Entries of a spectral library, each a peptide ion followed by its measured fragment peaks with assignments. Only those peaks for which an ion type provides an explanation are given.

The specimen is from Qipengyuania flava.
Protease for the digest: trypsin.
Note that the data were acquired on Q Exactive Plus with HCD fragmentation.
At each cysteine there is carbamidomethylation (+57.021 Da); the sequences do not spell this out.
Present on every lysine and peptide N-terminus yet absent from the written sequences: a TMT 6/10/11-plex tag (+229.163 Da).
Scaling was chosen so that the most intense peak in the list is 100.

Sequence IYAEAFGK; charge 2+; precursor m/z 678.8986
120.081   4 <F immonium>
136.075   2 <Y immonium>
230.169   100 <tag ion>
315.259   37 <a1>
343.253   45 <b1>
376.277   14 <y1>
433.297   31 <y2>
478.324   4 <a2>
506.316   26 <b2>
549.354   3 <a3>
577.352   15 <b3>
580.366   22 <y3>
651.399   27 <y4>
669.889   3 <parent-H2O^2>
706.397   22 <b4>
777.431   21 <b5>
780.447   13 <y5>
851.482   18 <y6>
924.503   8 <b6>
1014.543   31 <y7>
Match confidence: 99%

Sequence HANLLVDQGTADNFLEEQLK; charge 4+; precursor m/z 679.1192
101.071   12 <Q immonium>
102.055   14 <E immonium>
120.081   41 <F immonium>
230.077   5 <int(DN)>
230.170   28 <tag ion>
240.097   9 <int(EQ-H2O)>
242.150   5 <int(QL)>
244.092   6 <int(DQ)>
258.108   6 <int(EQ)>
276.658   38 <b3^2>
301.113   8 <int(DQG)>
333.199   52 <b4^2>
367.230   9 <b1>
376.275   100 <y1>
389.741   18 <b5^2>
439.275   7 <b6^2>
489.359   57 <y2>
496.790   12 <b7^2>
552.308   24 <b3>
560.815   6 <b8^2>
589.325   9 <b9^2>
600.394   11 <y3-NH3>
617.418   25 <y3>
630.847   8 <b10-H2O^2>
665.392   35 <b4>
732.885   5 <b12^2>
746.459   24 <y4>
778.476   32 <b5>
781.398   5 <b13-NH3^2>
789.905   11 <b13^2>
863.435   12 <b14^2>
875.502   24 <y5>
877.543   26 <b6>
988.594   9 <y6>
992.570   15 <b7>
Match confidence: 99%

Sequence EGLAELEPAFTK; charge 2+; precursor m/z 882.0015
120.081   16 <F immonium>
230.170   88 <tag ion>
331.218   10 <a1>
359.211   37 <b1>
376.276   42 <y1>
416.231   16 <b2>
477.322   25 <y2>
501.322   22 <a3>
529.316   38 <b3>
600.356   31 <b4>
624.392   20 <y3>
701.398   13 <a5>
729.397   56 <b5>
792.482   100 <y5>
814.490   5 <a6>
842.483   34 <b6>
872.993   15 <parent-H2O^2>
921.529   19 <y6>
943.526   11 <a7>
971.521   64 <b7>
1034.603   16 <y7>
1139.621   9 <b9>
1163.653   12 <y8>
1234.691   16 <y9>
1286.690   12 <b10>
1404.785   9 <y11>
Match confidence: 99%